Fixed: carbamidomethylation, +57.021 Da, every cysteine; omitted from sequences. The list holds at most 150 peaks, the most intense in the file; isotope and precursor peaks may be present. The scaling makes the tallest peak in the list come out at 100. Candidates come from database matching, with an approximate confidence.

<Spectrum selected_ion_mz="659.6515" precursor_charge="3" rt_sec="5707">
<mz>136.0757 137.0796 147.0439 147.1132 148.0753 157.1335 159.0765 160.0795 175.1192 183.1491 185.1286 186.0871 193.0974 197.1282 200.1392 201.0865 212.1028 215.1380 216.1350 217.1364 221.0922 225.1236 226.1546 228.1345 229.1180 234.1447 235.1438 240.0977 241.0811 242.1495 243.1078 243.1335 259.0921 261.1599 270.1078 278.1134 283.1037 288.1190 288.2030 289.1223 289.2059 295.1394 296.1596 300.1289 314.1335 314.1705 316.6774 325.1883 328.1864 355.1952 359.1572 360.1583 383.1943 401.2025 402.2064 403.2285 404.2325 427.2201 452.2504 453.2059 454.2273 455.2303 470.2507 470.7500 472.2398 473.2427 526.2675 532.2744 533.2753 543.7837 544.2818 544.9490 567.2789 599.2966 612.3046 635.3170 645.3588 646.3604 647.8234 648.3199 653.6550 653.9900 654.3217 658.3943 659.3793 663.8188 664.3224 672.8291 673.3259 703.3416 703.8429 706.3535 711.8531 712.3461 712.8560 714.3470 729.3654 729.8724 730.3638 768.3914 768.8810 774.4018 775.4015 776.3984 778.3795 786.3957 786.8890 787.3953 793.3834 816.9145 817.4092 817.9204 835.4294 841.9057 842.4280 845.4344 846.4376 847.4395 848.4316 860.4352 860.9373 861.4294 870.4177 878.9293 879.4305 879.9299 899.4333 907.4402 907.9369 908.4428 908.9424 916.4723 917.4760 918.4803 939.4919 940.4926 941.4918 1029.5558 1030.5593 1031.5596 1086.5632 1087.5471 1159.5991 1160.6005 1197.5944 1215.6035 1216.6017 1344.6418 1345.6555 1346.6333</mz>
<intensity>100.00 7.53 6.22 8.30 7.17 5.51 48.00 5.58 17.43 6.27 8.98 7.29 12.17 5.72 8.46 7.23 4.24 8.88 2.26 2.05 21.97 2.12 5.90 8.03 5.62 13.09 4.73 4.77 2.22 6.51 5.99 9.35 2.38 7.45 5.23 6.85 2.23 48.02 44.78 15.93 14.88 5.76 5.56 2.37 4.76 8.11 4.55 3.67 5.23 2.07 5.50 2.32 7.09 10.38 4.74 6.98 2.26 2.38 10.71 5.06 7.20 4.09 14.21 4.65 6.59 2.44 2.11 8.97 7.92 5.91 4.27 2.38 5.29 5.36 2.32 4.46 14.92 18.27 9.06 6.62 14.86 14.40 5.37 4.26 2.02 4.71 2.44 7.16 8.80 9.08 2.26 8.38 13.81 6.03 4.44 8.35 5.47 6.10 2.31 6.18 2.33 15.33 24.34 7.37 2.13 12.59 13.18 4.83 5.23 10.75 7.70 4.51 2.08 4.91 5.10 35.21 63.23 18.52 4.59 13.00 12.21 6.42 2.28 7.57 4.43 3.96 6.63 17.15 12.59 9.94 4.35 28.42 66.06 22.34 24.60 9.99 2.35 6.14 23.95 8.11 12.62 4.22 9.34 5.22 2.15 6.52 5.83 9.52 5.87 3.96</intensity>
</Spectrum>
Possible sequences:
1. YGGQNLEEFPKFDFASK | 0.99
Mods: none; Intensity explained: 30%; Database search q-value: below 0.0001; Source protein: ATP synthase-coupling factor 6, mitochondrial (NEMVEDRAFT_v1g248032, A7SY16); Protein's organism: Nematostella vectensis; Stretches of unproven order: P10-K11, F14-A15
Ions assigned:
147.1132 y1
234.1447 y2
452.2504 y4
567.2789 y5
714.3470 y6
939.4919 y8
470.2507 y8++
1086.5632 y9
543.7837 y9++
1215.6035 y10
1344.6418 y11
672.8291 y11++
729.3654 y12++
786.3957 y13++
878.9293 y15++
907.4402 y16++
221.0922 b2
278.1134 b3
216.1350 y2-H2O
1197.5944 y10-H2O
599.2966 y10-H2O++
663.8188 y11-H2O++
841.9057 y14-NH3++
870.4177 y15-NH3++
193.0974 a2
243.1078 internal GGQ
300.1289 internal GQN
635.3170 internal PKFDF
706.3535 internal PKFDFA
136.0757 Imm-Y
137.0796 Imm-Y 13C
470.7500 y8++ 13C
544.2818 y9++ 13C
664.3224 y11-H2O++ 13C
673.3259 y11++ 13C
729.8724 y12++ 13C
879.4305 y15++ 13C
879.9299 y15++ 13C2
907.9369 y16++ 13C
908.4428 y16++ 13C2
908.9424 y16++ 13C3
940.4926 y8 13C
941.4918 y8 13C2
1216.6017 y10 13C
1345.6555 y11 13C

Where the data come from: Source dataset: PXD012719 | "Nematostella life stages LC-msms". Taxonomy: Nematostella vectensis. Peptides were produced with trypsin as the protease. The instrument was Q Exactive, and the fragmentation method was HCD.